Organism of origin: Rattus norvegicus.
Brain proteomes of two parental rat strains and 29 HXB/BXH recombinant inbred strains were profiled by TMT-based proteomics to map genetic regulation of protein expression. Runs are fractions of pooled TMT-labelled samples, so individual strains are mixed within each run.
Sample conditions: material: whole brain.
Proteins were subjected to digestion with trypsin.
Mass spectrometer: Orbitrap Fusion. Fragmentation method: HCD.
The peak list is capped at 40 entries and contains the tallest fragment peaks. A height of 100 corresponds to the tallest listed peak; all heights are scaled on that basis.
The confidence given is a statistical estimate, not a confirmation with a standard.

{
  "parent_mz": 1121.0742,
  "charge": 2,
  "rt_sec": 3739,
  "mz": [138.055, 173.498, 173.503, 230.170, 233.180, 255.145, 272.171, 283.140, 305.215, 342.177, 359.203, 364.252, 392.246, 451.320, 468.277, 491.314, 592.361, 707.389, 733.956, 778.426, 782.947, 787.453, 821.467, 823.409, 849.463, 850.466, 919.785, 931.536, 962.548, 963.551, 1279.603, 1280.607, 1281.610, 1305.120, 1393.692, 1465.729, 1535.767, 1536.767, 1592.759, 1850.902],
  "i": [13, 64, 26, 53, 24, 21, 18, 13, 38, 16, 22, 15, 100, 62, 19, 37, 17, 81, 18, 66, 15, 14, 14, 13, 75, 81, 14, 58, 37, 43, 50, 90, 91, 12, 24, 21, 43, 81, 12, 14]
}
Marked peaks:
272.171  y2 +PR
359.203  y3 +S
823.409  y7
1279.603  y12
392.246  b1 +(tmtpro)-S
491.314  b2 +V
592.361  b3 +T
707.389  b4 +D
778.426  b5 +A
849.463  b6 +A
962.548  b7 +L
255.145  y2-NH3
342.177  y3-NH3
364.252  a1
821.467  a6
283.140  int(PGQ)
305.215  whole tag
850.466  b6 isotope
963.551  b7 isotope
Possible peptides:
1. (tmtpro)-SVTDAALPGQSSGPFYSPR | 99%
Chemical formula: C93[13C]7H154N24[15N]2O32
Mass error: -2.7 ppm
Matched intensity: 50%
Backbone bonds with an ion: 10 of 18
Residues whose order the peaks leave open: P8-S12, G13-Y16, P18-R19